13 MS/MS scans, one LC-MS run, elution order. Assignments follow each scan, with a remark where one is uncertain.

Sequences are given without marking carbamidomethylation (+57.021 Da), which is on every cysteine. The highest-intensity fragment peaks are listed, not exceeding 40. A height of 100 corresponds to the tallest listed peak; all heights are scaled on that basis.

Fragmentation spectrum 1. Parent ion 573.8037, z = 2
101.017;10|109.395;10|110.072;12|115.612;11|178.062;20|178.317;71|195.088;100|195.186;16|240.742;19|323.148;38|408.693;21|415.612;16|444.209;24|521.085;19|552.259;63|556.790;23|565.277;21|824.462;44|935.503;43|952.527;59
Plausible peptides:
* HGTYKTIGNR, probability 60%
Peak identities:
ion	m/z
immonium H	110.072
b2	195.088
y8-17	935.503
y8	952.527

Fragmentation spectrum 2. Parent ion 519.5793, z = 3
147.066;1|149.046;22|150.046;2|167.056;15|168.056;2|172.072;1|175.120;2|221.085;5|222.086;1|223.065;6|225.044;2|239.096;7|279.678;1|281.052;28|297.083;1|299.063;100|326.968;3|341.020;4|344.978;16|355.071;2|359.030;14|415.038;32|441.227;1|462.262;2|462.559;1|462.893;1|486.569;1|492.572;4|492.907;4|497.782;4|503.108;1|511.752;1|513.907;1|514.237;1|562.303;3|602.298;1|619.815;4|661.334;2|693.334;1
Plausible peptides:
* GNM(ox)DEAHIDQVRR, probability 90%
Modifications: oxidation on M3; Protein's organism: Homo sapiens
Peak identities:
ion	m/z
b2	172.072
y1	175.120
y4^2	279.678
y7^2	462.262
y11^3	462.559
y11^3 13C	462.893
y8^2	497.782
precursor-17^3	513.907
precursor-17^3 13C	514.237
y9^2	562.303
y10^2	619.815
y11-64^2	661.334
y11^2	693.334

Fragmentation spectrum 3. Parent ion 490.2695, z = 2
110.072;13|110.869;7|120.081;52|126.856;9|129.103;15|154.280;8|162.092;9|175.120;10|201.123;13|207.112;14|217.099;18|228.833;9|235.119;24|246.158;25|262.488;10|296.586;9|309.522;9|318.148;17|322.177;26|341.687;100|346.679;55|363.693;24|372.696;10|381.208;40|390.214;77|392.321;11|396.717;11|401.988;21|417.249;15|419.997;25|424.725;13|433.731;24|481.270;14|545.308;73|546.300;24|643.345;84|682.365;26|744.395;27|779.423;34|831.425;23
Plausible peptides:
* ISPHGLEAR, probability 99%
Modifications: none; Protein's organism: Homo sapiens
Peak identities:
ion	m/z
immonium H	110.072
y1	175.120
b2	201.123
int(PH)	235.119
y2	246.158
y6^2	341.687
y7-18^2	381.208
y7^2	390.214
y8-18^2	424.725
y8^2	433.731
precursor-18^2	481.270
y5	545.308
y6	682.365
y7	779.423
Likely co-fragmented peptide: FSTPEQAAK (2+, m/z 489.75): y4 417.249, y6 643.345, y7 744.395, y8 831.425

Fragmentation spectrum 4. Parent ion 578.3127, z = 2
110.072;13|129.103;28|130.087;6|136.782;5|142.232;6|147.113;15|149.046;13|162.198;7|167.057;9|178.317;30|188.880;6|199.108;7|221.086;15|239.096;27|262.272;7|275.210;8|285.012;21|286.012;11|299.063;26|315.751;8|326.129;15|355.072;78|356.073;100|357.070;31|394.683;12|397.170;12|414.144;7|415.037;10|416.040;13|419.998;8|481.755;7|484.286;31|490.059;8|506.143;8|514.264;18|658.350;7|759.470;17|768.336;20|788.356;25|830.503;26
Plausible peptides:
* MGHALEEIKK, probability 99%
Modifications: none; Protein's organism: Homo sapiens
Peak identities:
ion	m/z
immonium H	110.072
y1-18	129.103
y1-17	130.087
y1	147.113
y2	275.210
b3	326.129
b4	397.170
y8^2	484.286
y6	759.470
b7	768.336
y7	830.503

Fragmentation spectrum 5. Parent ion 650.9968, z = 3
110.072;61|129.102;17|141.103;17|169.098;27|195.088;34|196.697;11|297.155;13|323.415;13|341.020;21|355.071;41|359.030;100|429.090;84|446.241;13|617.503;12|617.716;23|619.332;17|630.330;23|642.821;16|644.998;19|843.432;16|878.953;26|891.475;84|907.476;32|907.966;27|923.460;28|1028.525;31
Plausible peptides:
* HGAGAEISTVHPEQYAKR, probability 90%
Modifications: none; Protein's organism: Homo sapiens
Peak identities:
ion	m/z
immonium H	110.072
b2	195.088
y7^2	446.241
precursor-18^3	644.998
y15^2	843.432
y16^2	878.953
y7	891.475
y17^2	907.476
b10	923.460
y8	1028.525

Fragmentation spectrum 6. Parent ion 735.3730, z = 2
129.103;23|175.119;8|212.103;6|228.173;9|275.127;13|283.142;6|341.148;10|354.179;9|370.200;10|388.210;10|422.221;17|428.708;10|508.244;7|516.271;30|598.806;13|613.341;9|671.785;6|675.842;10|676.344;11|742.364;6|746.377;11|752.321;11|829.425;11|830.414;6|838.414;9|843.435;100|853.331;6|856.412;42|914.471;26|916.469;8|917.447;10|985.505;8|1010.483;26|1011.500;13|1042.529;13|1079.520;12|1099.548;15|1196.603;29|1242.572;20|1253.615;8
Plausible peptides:
* VKYYSSEPNNLR, probability 90%
Modifications: none; Protein's organism: Homo sapiens
Peak identities:
ion	m/z
y1	175.119
b2	228.173
y5	613.341
y7	829.425
y8	916.469
y9	1079.520
y10	1242.572
Likely co-fragmented peptide: HHLQPENPGPGGAAPSLEQNR (3+, m/z 736.03): b2 275.127, b3 388.210, b4 516.271, b6 742.364, y7 843.435, b7 856.412, y8 914.471, y9 985.505, b9 1010.483, y10 1042.529, y11 1099.548, y12 1196.603

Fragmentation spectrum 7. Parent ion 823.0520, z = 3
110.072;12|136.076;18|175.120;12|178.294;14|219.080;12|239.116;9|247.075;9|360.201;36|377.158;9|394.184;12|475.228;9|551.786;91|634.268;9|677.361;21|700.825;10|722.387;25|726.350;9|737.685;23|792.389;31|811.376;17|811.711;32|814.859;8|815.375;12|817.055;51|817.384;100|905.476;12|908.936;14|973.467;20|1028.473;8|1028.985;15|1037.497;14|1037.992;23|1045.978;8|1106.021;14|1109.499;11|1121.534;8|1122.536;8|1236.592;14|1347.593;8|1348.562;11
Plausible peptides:
* QQHQEEEDILDVRDEKDGGAR, probability 90%
Modifications: none; Protein's organism: Homo sapiens
Peak identities:
ion	m/z
immonium H	110.072
y1	175.120
b2-18	239.116
y4	360.201
b3-17	377.158
b3	394.184
y5	475.228
y10^2	551.786
b5-17	634.268
y13^2	722.387
y19^3	737.685
precursor-18^3	817.055
precursor-17^3	817.384
y16^2	908.936
y17^2	973.467
y18-18^2	1028.473
y18-17^2	1028.985
y18^2	1037.497
y18^2 13C	1037.992
b17-17^2	1045.978
y19^2	1106.021
b11-18	1347.593
b11-17	1348.562

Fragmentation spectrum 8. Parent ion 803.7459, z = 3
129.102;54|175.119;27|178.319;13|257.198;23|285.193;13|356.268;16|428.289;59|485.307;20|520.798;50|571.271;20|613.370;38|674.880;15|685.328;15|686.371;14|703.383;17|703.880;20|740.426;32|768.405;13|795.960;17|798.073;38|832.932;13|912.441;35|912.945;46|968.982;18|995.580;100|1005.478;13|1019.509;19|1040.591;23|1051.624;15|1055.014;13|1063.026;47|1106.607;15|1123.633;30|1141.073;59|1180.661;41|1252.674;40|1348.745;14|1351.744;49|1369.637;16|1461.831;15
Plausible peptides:
* KGVSTLCEEHVEPETTLPARR, probability 90%
Modifications: only the fixed ones; Protein's organism: Homo sapiens
Peak identities:
ion	m/z
y1	175.119
a3	257.198
b3	285.193
y9^2	520.798
b10^2	571.271
b12^2	685.328
y12^2	703.383
y12^2 13C	703.880
precursor-17^3	798.073
y15^2	912.441
y15^2 13C	912.945
y16^2	968.982
y17^2	1019.509
y9	1040.591
y18^2	1063.026
y20^2	1141.073
b12	1369.637
Likely co-fragmented peptide: KKVEQPVIEEPALK (2+, m/z 804.47): b3 356.268, y4 428.289, b4 485.307, b5 613.370, y6 686.371, y9 995.580, b9 1051.624, y10 1123.633, b10 1180.661, y11 1252.674, b12 1348.745, y12 1351.744, b13 1461.831

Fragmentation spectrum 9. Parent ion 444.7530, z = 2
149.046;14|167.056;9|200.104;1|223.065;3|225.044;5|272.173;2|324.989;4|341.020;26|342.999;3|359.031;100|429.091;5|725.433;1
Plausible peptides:
* VEIVAAMR, probability 60%
Peak identities: no ion series assigned

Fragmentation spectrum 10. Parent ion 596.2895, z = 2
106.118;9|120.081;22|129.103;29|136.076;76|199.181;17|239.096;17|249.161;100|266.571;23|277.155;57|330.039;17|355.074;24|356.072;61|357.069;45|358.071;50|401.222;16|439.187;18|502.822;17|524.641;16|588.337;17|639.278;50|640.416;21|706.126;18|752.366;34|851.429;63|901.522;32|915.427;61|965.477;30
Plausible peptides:
* YLYLSTM(ox)ER, probability 90%
Modifications: oxidation on M7; Protein's organism: Homo sapiens
Peak identities:
ion	m/z
immonium Y	136.076
a2	249.161
b2	277.155
y5	639.278
y6	752.366
y7-64	851.429
y7	915.427

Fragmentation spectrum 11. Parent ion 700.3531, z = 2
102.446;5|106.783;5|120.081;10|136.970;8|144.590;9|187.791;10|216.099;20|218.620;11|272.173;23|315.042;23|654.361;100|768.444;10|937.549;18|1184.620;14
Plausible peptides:
* TNGLLSCLQHEK, probability 60%
* SQMDGLIPGVEPR with an M+1 precursor, probability 20%
More than one peptide fits the precursor and some of the fragments.
Peak identities (first sequence):
ion	m/z
b2	216.099
y5	654.361
y10	1184.620

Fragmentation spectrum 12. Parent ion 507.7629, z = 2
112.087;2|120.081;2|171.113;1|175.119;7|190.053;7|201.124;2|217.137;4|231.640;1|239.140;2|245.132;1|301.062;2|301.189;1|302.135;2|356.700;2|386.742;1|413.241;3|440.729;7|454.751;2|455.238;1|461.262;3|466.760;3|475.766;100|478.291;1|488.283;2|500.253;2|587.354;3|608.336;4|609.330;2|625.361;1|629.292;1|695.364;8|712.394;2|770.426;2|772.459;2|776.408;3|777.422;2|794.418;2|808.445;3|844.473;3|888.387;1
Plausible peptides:
* (ac)-M(ox)LSFFRR, probability 99%
Modifications: acetylation on the N-terminus and oxidation on M1; Protein's organism: Homo sapiens
Peak identities:
ion	m/z
immonium R-17	112.087
immonium F	120.081
y1	175.119
b1	190.053
b2-64	239.140
y5^2	356.700
y6^2	413.241
y3-17	461.262
precursor-64^2	475.766
y3	478.291
y4-17	608.336
y4	625.361
y5-17	695.364
y5	712.394
y6-17	808.445

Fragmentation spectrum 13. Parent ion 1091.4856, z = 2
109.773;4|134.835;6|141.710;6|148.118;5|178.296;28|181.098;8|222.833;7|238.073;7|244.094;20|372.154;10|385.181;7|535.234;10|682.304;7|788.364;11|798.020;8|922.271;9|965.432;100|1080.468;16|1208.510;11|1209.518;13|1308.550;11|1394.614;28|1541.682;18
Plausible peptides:
* GAQDPTAFSVQDPWFCEAR, probability 90%
Modifications: only the fixed ones; Protein's organism: Homo sapiens
Peak identities:
ion	m/z
int(QD)	244.094
b4	372.154
y4	535.234
y5	682.304
b8	788.364
y7	965.432
y8	1080.468
y9	1208.510
y9 13C	1209.518
y11	1394.614
y12	1541.682

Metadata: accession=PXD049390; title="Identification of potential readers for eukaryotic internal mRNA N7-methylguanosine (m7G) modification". The sample material stems from Homo sapiens. Streptavidin bead pull-downs eluted in LDS buffer, short SDS-PAGE cut into 10 bands, in-gel trypsin digestion; nanoLC-MS/MS (NanoAcquity, Luna C18) on Orbitrap Fusion Lumos, data-dependent acquisition. Sample details: strain: HepG2; material: cell lysate; extract: biotinylated RNA probe streptavidin pull-down; fraction: gel band 05. The proteins underwent trypsin digestion. Tandem mass spectra were obtained on Orbitrap Fusion Lumos.